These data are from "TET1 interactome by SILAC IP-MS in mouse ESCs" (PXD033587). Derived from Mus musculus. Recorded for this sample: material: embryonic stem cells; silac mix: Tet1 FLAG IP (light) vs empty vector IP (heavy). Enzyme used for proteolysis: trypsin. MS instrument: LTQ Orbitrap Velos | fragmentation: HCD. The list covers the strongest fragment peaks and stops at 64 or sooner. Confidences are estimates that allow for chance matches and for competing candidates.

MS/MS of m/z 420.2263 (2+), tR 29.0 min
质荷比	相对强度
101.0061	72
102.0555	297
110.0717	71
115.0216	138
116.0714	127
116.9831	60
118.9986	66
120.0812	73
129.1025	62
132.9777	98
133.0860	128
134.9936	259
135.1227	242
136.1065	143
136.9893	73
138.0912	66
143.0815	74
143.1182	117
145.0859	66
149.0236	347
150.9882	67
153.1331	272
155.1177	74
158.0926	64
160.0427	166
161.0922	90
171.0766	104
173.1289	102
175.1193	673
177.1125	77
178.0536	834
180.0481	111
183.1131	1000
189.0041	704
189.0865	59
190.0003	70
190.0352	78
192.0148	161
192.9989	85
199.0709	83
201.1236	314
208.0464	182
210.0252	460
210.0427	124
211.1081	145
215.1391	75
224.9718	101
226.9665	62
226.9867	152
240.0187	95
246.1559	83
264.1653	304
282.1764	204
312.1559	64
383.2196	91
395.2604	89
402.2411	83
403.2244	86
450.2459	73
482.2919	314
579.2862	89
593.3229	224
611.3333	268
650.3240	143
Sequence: EVESLEK[Label:13C(6)], 99%
Modified residues: a heavy SILAC label on K7 | Formula: C29[13C]6H60N8O15 | Precursor mass error: +0.1 ppm | Matched intensity: 25% | Cleavages seen: 5 of 6 | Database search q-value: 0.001 | Source protein: Cell division cycle and apoptosis regulator protein 1 (Ccar1, Q8CH18) | Taxon: Mus musculus | Residues the ladder does not order: E1-V2
Ions assigned: a1 102.0555; y1-H2O 135.1227; y1-NH3 136.1065; y1 153.1331; a2 201.1236; b2-H2O 211.1081; y2-H2O 264.1653; y2 282.1764; y3 395.2604; y4 482.2919; y5-H2O 593.3229; y5 611.3333